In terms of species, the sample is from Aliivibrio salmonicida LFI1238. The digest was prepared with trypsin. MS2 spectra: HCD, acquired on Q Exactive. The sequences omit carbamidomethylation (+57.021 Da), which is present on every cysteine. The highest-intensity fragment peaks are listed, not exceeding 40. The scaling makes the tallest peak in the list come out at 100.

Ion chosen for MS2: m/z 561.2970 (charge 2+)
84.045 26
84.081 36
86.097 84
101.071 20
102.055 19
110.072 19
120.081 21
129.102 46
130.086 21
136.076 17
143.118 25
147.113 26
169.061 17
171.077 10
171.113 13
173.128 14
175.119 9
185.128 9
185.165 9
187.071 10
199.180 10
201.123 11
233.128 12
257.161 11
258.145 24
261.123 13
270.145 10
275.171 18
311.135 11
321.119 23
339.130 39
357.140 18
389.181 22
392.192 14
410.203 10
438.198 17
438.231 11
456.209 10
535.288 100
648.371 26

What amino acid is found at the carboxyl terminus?
Residue: lysine (K).

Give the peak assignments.
imm E-H2O: 84.045
imm K-NH3: 84.081
imm L/I: 86.097
imm Q: 101.071
a1: 102.055
y1-H2O: 129.102
y1-NH3: 130.086
imm Y: 136.076
y1: 147.113
b2-H2O: 169.061
int TV-CO: 173.128
b2: 187.071
int TV: 201.123
int PY-CO: 233.128
y2-H2O: 257.161
y2-NH3: 258.145
int PY: 261.123
y2: 275.171
b4-H2O: 357.140
int PYQ: 389.181
y3: 438.231
b5-H2O: 456.209
y4: 535.288
y5: 648.371

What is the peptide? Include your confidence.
{"EGSTVIPYQK": "high"}

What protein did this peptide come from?
Exported pepdidase, putative zinc protease (VSAL_I0642, B6EGB2), residues 43 to 52.

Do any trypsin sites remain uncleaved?
Zero.

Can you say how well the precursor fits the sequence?
Calculated m/z 561.2955 implies an error of +2.7 ppm.